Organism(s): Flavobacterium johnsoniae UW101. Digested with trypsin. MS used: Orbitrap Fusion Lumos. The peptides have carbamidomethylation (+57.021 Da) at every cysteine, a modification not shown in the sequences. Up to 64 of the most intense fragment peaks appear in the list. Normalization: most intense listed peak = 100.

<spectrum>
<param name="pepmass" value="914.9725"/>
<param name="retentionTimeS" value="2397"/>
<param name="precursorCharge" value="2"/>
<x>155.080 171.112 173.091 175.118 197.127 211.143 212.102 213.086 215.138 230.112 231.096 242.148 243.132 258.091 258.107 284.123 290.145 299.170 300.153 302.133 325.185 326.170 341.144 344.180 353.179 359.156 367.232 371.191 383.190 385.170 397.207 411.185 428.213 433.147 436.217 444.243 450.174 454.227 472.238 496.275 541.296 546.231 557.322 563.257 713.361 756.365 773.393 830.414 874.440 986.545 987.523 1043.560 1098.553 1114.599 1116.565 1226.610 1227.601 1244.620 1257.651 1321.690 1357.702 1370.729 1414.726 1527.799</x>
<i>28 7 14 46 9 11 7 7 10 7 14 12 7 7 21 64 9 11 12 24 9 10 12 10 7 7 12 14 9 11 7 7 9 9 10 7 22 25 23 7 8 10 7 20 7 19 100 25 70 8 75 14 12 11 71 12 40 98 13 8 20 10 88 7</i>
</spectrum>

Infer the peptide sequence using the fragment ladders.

For the precursor at m/z 914.9725 in charge state 2+, the neutral mass is 1827.930 Da.

y series | from C-terminus | start H2O + H+ (19.018):
y1 175.118: +156.100 = R
y2 290.145: +115.027 = D
y3 450.174: +160.029 = C(+57.02)
y4 563.257: +113.083 = L/I
y6 773.393: +210.136 = a gap (could be L/I + P, in either order)
y7 874.440: +101.047 = T
y8 987.523: +113.083 = L/I
y9 1116.565: +129.042 = E
y10 1244.620: +128.055 = Q
y11 1357.702: +113.082 = L/I
y12 1414.726: +57.024 = G
y13 1527.799: +113.073 = L/I
Remainder from the last y ion to MH+: 301.14 = unidentified residues

The b series is read from the N-terminus and starts from a proton (1.007):
b2 173.091: +172.084 = a gap (could be A + T, in either order)
b3 302.133: +129.042 = E
b5 472.238: +170.105 = a gap (could be A + V, or G + L/I, in either order)

Together the steps give {172.084}ELGLQELT{210.136}LCDR, with each open stretch written as its mass. I and L are not distinguished.

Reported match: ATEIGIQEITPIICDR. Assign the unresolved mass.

- AT: calculated 172.085, observed 172.084
- PI: calculated 210.137, observed 210.136
Calculated mass 1827.940 Da; observed 1827.930 Da.

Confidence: 99%
Assignments: 175.12 -> y1, 290.15 -> y2, 450.17 -> y3, 563.26 -> y4, 773.39 -> y6, 874.44 -> y7, 987.52 -> y8, 1116.57 -> y9, 1244.62 -> y10, 1357.70 -> y11, 1414.73 -> y12, 1527.80 -> y13, 173.09 -> b2, 302.13 -> b3, 472.24 -> b5, 433.15 -> y3-NH3, 546.23 -> y4-NH3, 756.37 -> y6-NH3, 1098.55 -> y9-H2O, 1226.61 -> y10-H2O, 1227.60 -> y10-NH3, 155.08 -> b2-H2O, 284.12 -> b3-H2O, 397.21 -> b4-H2O, 454.23 -> b5-H2O, 444.24 -> a5, 171.11 -> internal-IG, 197.13 -> internal-IT-H2O, 211.14 -> internal-PI, 213.09 -> internal-TE-H2O, 215.14 -> internal-IT, 230.11 -> internal-QE-CO, 231.10 -> internal-TE, 242.15 -> internal-IQ, 243.13 -> internal-EI, 258.11 -> internal-QE, 299.17 -> internal-GIQ, 300.15 -> internal-EIG, 326.17 -> internal-TEI-H2O, 344.18 -> internal-TEI, 353.18 -> internal-IQE-H2O, 371.19 -> internal-IQE, 428.21 -> internal-GIQE